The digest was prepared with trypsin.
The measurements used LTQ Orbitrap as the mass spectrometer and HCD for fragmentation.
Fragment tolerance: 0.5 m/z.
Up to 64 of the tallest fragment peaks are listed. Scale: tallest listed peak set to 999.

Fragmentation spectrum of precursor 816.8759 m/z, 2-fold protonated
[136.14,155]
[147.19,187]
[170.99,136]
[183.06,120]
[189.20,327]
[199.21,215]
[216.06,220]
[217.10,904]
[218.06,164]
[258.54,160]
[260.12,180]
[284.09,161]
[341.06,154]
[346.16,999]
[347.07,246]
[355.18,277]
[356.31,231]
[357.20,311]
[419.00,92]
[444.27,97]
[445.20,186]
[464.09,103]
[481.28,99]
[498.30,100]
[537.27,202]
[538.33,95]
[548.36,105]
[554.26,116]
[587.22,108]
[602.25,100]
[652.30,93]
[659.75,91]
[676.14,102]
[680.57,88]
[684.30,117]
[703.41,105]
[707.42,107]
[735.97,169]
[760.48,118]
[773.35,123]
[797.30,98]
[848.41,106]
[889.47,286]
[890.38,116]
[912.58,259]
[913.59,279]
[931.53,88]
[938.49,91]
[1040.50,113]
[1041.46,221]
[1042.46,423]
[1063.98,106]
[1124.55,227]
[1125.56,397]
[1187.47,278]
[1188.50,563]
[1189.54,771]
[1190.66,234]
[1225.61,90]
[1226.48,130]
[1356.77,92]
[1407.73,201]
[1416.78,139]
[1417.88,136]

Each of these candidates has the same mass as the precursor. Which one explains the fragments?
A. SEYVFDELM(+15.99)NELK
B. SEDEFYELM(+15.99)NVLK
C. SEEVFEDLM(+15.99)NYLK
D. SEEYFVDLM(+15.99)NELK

C

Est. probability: 0.99
Peak assignments: 136.14: Y immonium, 147.19: y1, 189.20: a2, 217.10: b2, 260.12: y2, 346.16: b3, 445.20: b4, 537.27: y4, 538.33: y4 isotope, 684.30: y5, 773.35: y12++, 797.30: y6, 912.58: y7, 1041.46: y8, 1188.50: y9, 1416.78: y11, 1417.88: y11 isotope